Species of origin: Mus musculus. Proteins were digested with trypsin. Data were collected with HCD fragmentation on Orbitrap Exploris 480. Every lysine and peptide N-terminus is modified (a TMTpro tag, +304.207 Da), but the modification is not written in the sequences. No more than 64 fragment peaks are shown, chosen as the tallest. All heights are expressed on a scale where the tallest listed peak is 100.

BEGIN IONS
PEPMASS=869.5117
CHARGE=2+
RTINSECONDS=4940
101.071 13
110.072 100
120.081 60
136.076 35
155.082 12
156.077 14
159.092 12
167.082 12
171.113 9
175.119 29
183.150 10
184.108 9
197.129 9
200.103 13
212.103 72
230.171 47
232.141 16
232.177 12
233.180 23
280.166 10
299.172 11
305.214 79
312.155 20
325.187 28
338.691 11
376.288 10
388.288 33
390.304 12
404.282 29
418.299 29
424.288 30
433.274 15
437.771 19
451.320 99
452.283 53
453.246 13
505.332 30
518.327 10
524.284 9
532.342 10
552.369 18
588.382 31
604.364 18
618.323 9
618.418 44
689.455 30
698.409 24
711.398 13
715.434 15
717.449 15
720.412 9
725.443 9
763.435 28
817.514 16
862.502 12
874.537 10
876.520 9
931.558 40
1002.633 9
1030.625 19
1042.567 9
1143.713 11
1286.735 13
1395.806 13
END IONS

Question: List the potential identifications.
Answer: FPVDIFYTK
Estimated probability: 0.99

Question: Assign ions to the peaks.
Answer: imm(F) (120.081) | imm(Y) (136.076) | whole tag (305.214) | internal PVD (312.155) | a1 (424.288) | y1 (451.320) | b1 (452.283) | y2 (552.369) | y3-NH3 (698.409) | y3 (715.434) | b4 (763.435) | y4 (862.502) | b5 (876.520) | y8 (1286.735)